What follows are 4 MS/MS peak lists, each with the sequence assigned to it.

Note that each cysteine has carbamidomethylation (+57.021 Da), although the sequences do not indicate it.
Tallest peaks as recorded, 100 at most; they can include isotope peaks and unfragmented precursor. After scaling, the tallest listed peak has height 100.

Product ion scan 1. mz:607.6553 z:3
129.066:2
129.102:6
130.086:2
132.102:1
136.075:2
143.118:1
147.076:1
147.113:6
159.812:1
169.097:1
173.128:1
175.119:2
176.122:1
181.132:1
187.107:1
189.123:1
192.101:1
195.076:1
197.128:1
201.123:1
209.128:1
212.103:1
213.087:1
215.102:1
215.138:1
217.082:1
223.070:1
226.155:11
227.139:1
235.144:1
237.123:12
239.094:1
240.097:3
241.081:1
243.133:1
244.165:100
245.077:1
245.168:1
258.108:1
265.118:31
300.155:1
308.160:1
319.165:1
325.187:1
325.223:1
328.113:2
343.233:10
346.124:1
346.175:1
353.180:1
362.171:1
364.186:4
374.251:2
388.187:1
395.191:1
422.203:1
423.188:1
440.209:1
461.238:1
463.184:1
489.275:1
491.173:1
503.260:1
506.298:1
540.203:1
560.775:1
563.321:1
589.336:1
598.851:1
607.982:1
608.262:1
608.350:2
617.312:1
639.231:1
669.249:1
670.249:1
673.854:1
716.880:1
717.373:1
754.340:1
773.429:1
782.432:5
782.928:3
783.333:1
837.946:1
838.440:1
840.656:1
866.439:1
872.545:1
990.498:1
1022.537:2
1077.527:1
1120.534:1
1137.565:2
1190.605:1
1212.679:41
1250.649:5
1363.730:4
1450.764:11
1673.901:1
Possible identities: {"EQLSLLDRFTEDAKR": "strong"}
Modifications: none
Molecular formula: C78H129N23O27
Share of listed intensity explained: 15%
Bond coverage: 10 of 14
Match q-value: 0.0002
From protein: Alpha-1-antichymotrypsin (SERPINA3, P01011)
Species: Homo sapiens
Precursor neutral mass: 1819.944 Da
Fragment annotation:
| m/z | ion |
|---|---|
| 1450.76 | y12+ |
| 782.43 | y13++ |
| 1250.65 | y10+ |
| 1363.73 | y11+ |
| 240.10 | b2-H2O+ |
| 782.93 | y13++ 13C |
| 1022.54 | y8+ |
| 175.12 | y1+ |
| 374.25 | y3+ |
| 1137.57 | y9+ |
| 258.11 | b2+ |
| 353.18 | b3-H2O+ |
| 241.08 | b2-NH3+ |
| 440.21 | b4-H2O+ |
| 1673.90 | y14-H2O+ |
| 617.31 | y10-NH3++ |
| 717.37 | y12-NH3++ |
| 716.88 | y12-H2O++ |
| 489.28 | y4+ |
| 1120.53 | y9-NH3+ |
| 503.26 | y8-NH3++ |
| 773.43 | y13-H2O++ |
| 560.78 | y9-NH3++ |
| 673.85 | y11-NH3++ |
| 837.95 | y14-NH3++ |
| 866.44 | y7+ |
| 176.12 | y1+ 13C |

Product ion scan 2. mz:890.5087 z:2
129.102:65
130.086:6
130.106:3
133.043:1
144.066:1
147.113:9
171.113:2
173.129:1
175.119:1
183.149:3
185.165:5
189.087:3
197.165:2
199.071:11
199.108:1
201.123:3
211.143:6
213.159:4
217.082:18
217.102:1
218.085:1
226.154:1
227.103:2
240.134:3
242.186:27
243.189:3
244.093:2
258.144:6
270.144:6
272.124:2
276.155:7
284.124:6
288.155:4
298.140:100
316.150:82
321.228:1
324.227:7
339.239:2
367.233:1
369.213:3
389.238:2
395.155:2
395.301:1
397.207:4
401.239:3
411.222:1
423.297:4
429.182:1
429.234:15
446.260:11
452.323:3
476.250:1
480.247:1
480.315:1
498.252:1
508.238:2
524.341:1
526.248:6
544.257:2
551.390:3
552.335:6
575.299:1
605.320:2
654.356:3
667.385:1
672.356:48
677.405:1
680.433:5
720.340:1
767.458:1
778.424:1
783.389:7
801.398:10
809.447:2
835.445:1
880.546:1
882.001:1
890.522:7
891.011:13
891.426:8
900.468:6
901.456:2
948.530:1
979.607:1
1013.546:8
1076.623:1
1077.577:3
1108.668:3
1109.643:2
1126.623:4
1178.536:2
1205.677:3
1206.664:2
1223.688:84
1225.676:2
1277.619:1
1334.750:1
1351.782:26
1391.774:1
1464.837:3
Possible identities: {"DTVIKPLLVEPEGLEK": "very strong"}
Modifications: none
Molecular formula: C81H138N18O26
Share of listed intensity explained: 87%
Bond coverage: 13 of 15
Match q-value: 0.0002
From protein: Alpha-2-macroglobulin (A2M, P01023)
Species: Homo sapiens
Precursor neutral mass: 1779.003 Da
Fragment annotation:
| m/z | ion |
|---|---|
| 298.14 | b3-H2O+ |
| 1223.69 | y11+ |
| 316.15 | b3+ |
| 129.10 | y1-H2O+ |
| 672.36 | y6+ |
| 242.19 | internal-IK |
| 1351.78 | y12+ |
| 217.08 | b2+ |
| 429.23 | b4+ |
| 446.26 | y4+ |
| 199.07 | b2-H2O+ |
| 801.40 | y7+ |
| 147.11 | y1+ |
| 1013.55 | y9+ |
| 276.16 | y2+ |
| 324.23 | internal-PLL |
| 783.39 | y7-H2O+ |
| 900.47 | y8+ |
| 258.14 | y2-H2O+ |
| 552.34 | internal-PLLVE |
| 526.25 | internal-PEGLE |
| 211.14 | internal-PL |
| 130.09 | y1-NH3+ |
| 284.12 | internal-PEG |
| 185.17 | internal-VI-CO |
| 423.30 | internal-PLLV |
| 397.21 | internal-PEGL |
| 288.16 | a3+ |
| 213.16 | internal-VI |
| 189.09 | a2+ |
| 183.15 | internal-PL-CO |
| 452.32 | internal-IKPL |
| 1108.67 | b10+ |
| 401.24 | a4+ |
| 130.11 | y1-H2O+ 13C |
| 243.19 | internal-IK 13C |
| 1205.68 | y11-H2O+ |
| 201.12 | internal-TV |
| 227.10 | internal-EP |
| 1206.66 | y11-NH3+ |
| 339.24 | internal-IKP |
| 171.11 | internal-GL |
| 389.24 | y3+ |
| 1391.77 | b13+ |
| 882.00 | prec-NH3++ |
| 667.39 | y12-H2O++ |
| 411.22 | b4-H2O+ |
| 199.11 | internal-EP-CO |
| 880.55 | b8+ |
| 173.13 | internal-TV-CO |
| 226.15 | internal-KP |
| 218.09 | b2+ 13C |
| 575.30 | y5+ |
| 1334.75 | b12+ |
| 767.46 | b7+ |

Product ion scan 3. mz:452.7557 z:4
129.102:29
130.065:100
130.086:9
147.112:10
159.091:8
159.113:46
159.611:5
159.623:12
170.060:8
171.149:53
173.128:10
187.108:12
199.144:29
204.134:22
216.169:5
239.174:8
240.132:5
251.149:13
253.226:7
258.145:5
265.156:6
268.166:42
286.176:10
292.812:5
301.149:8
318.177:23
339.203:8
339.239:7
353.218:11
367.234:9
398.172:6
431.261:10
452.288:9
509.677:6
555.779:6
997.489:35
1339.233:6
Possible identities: {"VVSVLTVLHQDWLNGK": "very strong"}
Modifications: none
Molecular formula: C83H134N22O23
Share of listed intensity explained: 53%
Bond coverage: 7 of 15
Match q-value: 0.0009
Precursor neutral mass: 1806.994 Da
Fragment annotation:
| m/z | ion |
|---|---|
| 171.15 | a2+ |
| 268.17 | b3-H2O+ |
| 997.49 | y8+ |
| 129.10 | y1-H2O+ |
| 199.14 | b2+ |
| 318.18 | y3+ |
| 204.13 | y2+ |
| 251.15 | internal-LH |
| 187.11 | y2-NH3+ |
| 431.26 | y4+ |
| 286.18 | b3+ |
| 147.11 | y1+ |
| 367.23 | b4-H2O+ |
| 130.09 | y1-NH3+ |
| 159.09 | immonium W |
| 301.15 | y3-NH3+ |

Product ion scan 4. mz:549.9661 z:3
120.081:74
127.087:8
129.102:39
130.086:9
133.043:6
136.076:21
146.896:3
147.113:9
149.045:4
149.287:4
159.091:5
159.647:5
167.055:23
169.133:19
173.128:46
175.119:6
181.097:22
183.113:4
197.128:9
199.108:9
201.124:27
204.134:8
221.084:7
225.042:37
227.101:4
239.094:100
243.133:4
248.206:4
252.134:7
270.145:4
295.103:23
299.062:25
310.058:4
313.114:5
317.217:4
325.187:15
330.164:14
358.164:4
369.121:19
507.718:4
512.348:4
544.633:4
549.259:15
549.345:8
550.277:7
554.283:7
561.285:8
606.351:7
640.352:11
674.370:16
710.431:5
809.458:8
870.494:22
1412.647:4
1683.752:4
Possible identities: {"SLEVTFTPVIEDIGK": "very strong"}
Modifications: none
Molecular formula: C75H122N16O25
Share of listed intensity explained: 37%
Bond coverage: 8 of 14
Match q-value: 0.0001
From protein: Vascular cell adhesion protein 1 (VCAM1, P19320)
Species: Homo sapiens
Precursor neutral mass: 1646.876 Da
Fragment annotation:
| m/z | ion |
|---|---|
| 120.08 | immonium F |
| 173.13 | a2+ |
| 129.10 | y1-H2O+ |
| 201.12 | b2+ |
| 870.49 | y8+ |
| 674.37 | y6+ |
| 330.16 | b3+ |
| 147.11 | y1+ |
| 130.09 | y1-NH3+ |
| 561.29 | y5+ |
| 204.13 | y2+ |
| 554.28 | internal-PVIED |
| 317.22 | y3+ |
| 183.11 | b2-H2O+ |

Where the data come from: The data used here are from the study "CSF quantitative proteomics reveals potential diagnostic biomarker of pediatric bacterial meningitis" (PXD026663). The material is from Homo sapiens. The digestion used trypsin. The instrument used was Q Exactive. Where isotope peaks gave a fragment's charge, it was converted to its singly charged m/z.